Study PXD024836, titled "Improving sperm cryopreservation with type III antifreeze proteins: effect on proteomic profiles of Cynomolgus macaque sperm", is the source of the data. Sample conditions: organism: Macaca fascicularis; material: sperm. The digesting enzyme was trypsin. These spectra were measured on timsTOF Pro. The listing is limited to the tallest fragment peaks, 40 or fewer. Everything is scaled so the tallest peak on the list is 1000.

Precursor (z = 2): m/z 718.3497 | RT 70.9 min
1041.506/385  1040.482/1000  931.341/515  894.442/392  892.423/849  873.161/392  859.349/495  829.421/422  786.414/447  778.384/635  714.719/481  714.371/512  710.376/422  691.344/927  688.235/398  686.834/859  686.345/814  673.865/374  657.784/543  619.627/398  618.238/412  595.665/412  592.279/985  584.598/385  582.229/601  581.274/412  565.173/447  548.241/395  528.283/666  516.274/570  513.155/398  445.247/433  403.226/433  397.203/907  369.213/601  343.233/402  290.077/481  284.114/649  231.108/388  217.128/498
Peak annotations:
445.247 y4
592.279 y5
691.344 y6
778.384 y7
892.423 y8
397.203 b4
528.283 y5-CH4SO
686.345 parent-CH4SO²⁺
Suggested sequence: PADLFNSVM(ox)NVGR
Probability: 99%
Mods: oxidation on M9; Chemical formula: C61H98N18O20S; Error: -5.4 ppm; Matched intensity: 29%; Backbone bonds with an ion: 6 of 12; Peptide ends: one end was not made by the enzyme